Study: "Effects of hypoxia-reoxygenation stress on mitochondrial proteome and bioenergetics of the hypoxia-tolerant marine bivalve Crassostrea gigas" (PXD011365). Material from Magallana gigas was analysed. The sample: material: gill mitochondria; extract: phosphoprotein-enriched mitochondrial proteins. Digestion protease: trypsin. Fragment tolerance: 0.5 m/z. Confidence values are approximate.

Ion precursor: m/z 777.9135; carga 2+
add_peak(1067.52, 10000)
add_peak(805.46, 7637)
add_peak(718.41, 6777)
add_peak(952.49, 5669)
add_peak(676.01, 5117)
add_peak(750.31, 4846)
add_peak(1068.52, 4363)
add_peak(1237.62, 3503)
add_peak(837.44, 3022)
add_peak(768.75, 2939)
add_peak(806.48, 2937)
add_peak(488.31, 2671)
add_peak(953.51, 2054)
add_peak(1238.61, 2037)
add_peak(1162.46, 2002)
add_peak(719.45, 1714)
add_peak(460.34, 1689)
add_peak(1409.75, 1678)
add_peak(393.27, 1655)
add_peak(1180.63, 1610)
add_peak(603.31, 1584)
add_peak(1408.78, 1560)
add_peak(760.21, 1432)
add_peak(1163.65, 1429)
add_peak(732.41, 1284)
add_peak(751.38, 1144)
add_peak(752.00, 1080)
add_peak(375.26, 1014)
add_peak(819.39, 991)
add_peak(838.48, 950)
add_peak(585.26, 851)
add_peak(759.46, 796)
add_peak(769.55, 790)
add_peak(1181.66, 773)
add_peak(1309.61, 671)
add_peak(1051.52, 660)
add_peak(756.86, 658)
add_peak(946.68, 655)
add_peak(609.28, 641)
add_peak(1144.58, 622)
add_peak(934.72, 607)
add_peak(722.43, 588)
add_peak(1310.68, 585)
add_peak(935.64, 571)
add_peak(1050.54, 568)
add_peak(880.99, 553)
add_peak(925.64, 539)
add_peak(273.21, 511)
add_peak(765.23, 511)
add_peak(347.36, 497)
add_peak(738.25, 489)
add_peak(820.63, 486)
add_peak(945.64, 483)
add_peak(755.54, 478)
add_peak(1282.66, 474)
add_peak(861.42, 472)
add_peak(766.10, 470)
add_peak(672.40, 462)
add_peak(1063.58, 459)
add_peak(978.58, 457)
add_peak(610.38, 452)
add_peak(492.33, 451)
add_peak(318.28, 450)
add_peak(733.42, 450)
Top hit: GFLGLDFSPEVFVK - confident
Mods: none | Molecular formula: C76H111N15O20 | Precursor error: -0.3 ppm | Matched intensity: 86% | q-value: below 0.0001 | Observed mass: 1553.812 Da | Order not shown by the fragments: G1-F2, P9-E10
Annotation: 318.28 -> b3, 375.26 -> b4 or y3-H2O, 393.27 -> y3, 460.34 -> a5, 488.31 -> b5, 492.33 -> y4, 585.26 -> b6-H2O, 603.31 -> b6, 676.01 -> y12++, 718.41 -> y6, 719.45 -> y6 M+1, 722.43 -> a7, 732.41 -> b7-H2O, 733.42 -> b7-H2O M+1, 750.31 -> b7, 751.38 -> b7 M+1, 768.75 -> parent-H2O++, 805.46 -> y7, 806.48 -> y7 M+1, 819.39 -> b8-H2O, 837.44 -> b8, 838.48 -> b8 M+1, 952.49 -> y8, 953.51 -> y8 M+1, 1050.54 -> y9-NH3, 1063.58 -> b10, 1067.52 -> y9, 1068.52 -> y9 M+1, 1144.58 -> b11-H2O, 1162.46 -> b11, 1163.65 -> b11 M+1, 1180.63 -> y10, 1181.66 -> y10 M+1, 1237.62 -> y11, 1238.61 -> y11 M+1, 1309.61 -> b12, 1310.68 -> b12 M+1, 1408.78 -> b13, 1409.75 -> b13 M+1